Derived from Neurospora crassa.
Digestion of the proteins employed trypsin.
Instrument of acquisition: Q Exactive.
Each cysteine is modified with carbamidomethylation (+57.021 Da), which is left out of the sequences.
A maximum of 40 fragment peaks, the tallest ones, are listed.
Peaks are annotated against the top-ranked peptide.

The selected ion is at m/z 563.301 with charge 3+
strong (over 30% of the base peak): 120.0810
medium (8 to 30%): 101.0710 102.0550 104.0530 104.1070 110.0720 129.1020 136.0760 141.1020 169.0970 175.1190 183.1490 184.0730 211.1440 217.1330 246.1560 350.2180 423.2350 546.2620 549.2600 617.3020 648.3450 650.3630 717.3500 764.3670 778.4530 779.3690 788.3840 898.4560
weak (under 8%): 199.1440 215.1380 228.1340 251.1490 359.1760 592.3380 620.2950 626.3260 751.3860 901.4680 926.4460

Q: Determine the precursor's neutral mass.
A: Neutral mass = 3 × (m/z − 1.00728) = 1686.881 Da.

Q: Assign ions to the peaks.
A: y1 = 175.1190, y2 = 246.1560, y5 = 549.2600, y6 = 620.2950, y7 = 717.3500, y7²⁺ = 359.1760, y8 = 788.3840, y9 = 901.4680, b3 = 228.1340, imm Y = 136.0760

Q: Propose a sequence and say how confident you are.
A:
- GGLSYVPLIAPATSDAR (90%)

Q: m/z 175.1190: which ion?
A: Peak at m/z 175.1190, assigned y1: the last residue (R), charge 1+.

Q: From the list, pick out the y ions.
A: y1, y2, y5, y6, y7, y8 and y9.